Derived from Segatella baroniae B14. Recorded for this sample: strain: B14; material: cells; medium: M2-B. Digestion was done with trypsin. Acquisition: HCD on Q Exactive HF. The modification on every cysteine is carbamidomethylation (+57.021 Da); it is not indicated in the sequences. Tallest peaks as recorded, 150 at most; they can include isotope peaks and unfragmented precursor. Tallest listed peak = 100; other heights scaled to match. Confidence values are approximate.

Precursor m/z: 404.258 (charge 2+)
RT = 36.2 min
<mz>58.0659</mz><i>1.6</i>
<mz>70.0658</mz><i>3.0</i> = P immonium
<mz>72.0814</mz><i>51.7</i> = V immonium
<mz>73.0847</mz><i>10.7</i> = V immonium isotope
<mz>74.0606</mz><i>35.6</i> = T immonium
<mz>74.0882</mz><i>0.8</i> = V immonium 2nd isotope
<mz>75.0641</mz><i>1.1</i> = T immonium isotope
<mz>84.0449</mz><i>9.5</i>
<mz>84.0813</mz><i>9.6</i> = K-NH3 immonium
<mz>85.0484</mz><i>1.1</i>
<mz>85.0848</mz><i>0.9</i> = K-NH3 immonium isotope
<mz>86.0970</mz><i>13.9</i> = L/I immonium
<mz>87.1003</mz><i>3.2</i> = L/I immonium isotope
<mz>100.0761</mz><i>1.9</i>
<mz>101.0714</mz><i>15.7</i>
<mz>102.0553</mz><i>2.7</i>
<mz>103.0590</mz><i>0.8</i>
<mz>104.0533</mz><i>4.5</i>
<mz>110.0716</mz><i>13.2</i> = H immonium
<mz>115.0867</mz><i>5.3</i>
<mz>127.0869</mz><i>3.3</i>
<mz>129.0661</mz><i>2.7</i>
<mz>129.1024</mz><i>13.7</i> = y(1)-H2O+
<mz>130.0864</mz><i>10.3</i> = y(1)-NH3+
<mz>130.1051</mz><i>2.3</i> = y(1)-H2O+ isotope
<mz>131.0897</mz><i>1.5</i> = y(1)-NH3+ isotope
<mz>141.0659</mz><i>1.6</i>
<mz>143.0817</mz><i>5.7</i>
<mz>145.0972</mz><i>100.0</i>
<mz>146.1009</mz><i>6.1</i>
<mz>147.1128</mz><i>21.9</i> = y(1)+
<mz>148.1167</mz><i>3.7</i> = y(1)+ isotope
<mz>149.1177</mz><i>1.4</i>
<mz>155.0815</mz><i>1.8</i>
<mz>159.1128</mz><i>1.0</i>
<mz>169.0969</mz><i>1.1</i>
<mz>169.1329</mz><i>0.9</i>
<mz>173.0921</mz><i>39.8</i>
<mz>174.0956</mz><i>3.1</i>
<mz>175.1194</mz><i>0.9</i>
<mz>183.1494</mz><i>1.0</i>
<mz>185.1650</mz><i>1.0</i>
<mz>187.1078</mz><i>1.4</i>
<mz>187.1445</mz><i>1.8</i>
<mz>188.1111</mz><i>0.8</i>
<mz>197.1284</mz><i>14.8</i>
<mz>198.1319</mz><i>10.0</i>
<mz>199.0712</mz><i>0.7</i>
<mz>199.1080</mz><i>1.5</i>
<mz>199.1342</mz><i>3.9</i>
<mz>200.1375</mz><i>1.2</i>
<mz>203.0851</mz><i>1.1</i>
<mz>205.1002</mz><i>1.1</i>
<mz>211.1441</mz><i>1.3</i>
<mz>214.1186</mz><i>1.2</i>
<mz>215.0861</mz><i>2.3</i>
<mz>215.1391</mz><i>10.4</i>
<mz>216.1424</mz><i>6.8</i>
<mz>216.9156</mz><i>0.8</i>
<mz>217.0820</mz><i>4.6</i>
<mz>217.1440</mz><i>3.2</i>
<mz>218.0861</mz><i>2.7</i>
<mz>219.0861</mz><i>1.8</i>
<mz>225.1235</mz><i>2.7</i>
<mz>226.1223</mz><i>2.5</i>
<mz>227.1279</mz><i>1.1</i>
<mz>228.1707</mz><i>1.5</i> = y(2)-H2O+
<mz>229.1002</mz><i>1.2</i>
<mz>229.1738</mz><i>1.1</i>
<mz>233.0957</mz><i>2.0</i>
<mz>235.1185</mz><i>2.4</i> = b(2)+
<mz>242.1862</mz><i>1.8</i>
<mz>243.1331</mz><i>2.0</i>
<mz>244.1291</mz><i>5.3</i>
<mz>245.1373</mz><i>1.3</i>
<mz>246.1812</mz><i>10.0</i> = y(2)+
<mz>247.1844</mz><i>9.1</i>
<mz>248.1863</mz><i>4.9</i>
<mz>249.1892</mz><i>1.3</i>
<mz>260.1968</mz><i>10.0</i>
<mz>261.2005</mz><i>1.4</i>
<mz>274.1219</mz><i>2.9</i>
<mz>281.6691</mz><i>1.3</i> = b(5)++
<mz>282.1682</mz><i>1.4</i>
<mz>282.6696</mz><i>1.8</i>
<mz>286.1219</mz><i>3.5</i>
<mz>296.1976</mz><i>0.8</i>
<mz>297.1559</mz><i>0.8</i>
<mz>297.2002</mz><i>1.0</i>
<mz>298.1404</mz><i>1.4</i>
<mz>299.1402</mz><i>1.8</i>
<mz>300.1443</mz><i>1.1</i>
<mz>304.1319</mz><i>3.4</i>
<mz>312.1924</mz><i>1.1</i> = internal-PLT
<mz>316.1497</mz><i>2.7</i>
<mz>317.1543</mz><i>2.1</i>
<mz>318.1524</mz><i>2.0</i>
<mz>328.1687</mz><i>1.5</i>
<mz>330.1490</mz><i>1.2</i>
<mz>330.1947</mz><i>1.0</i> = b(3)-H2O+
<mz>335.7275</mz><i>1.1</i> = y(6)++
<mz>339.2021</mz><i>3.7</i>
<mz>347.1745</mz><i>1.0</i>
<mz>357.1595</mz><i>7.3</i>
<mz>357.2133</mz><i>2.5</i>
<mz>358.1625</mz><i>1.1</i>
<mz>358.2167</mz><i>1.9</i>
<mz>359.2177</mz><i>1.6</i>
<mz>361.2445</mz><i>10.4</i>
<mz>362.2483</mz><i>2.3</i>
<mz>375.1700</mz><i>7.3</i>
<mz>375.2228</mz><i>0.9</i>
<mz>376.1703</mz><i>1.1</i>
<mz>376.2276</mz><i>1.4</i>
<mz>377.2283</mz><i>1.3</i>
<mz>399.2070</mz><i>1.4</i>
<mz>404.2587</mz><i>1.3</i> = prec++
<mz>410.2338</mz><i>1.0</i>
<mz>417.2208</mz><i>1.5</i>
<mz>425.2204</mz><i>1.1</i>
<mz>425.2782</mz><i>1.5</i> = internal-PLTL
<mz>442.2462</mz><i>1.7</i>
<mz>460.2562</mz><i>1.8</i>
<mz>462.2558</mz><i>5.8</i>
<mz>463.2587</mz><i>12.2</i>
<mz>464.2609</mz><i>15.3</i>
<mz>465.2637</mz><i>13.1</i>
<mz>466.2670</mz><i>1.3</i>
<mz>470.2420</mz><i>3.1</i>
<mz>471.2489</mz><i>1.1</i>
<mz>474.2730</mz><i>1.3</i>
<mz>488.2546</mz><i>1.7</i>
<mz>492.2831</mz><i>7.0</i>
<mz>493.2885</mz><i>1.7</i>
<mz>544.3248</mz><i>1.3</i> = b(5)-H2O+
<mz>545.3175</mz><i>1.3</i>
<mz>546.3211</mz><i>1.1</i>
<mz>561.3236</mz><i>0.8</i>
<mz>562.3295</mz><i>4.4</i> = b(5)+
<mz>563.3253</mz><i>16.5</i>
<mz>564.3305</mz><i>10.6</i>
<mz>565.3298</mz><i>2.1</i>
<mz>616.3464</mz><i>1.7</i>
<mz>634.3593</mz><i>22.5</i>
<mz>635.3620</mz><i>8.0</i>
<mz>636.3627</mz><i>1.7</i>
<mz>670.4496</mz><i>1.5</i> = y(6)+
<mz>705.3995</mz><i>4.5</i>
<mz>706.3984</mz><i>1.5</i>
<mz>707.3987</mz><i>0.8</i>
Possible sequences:
1. HPLTLVK [fair]
Neutral mass: 806.501 Da